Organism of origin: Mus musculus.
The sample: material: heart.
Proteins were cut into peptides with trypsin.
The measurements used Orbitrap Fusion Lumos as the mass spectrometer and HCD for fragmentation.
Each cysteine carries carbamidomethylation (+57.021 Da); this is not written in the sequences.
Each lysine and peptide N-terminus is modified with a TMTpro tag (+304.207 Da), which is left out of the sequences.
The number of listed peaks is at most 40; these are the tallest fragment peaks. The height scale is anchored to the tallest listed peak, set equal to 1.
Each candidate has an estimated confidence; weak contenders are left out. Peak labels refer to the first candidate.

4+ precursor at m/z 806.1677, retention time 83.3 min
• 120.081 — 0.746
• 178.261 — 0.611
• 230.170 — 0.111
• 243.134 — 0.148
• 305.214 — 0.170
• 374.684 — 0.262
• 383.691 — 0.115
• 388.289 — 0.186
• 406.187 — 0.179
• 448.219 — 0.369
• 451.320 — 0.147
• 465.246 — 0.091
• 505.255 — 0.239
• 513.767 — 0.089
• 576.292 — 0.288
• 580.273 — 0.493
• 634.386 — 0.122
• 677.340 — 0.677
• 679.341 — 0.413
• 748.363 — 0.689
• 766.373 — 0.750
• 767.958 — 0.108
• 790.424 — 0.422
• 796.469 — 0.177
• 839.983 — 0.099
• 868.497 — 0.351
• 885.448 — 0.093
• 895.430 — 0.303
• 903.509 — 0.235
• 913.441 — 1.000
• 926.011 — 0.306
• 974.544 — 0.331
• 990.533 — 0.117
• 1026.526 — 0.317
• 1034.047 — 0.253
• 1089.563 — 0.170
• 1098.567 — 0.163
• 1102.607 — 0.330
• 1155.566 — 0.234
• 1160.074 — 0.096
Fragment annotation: y3 = 406.19 | y4 = 505.26 | y5 = 576.29 | y6 = 677.34 | y7 = 790.42 | y8 = 903.51 | y9 = 974.54 | y11 = 1102.61 | y12^2+ = 767.96 | y13^2+ = 796.47 | y14^2+ = 839.98 | y15^2+ = 868.50 | y16^2+ = 926.01 | y17^2+ = 990.53 | y18^2+ = 1034.05 | y19^2+ = 1098.57 | b1 = 465.25 | b2 = 580.27 | b3 = 679.34 | b4 = 766.37 | b5 = 913.44 | b6 = 1026.53 | b7 = 1155.57 | b17^2+ = 1160.07 | y19-H2O^2+ = 1089.56 | b4-H2O = 748.36 | b5-H2O = 895.43 | a5 = 885.45 | internal-LE = 243.13 | internal-GSGK = 634.39 | Imm-F = 120.08 | whole tag = 305.21
Possible peptides:
* CDVSFLESEDGSGKGAALITAVACR (confident)
Formula: C124[13C]14H227N33[15N]4O46S2; Intensity explained: 84%; Stretches of unproven order: G15-A16, A23-R25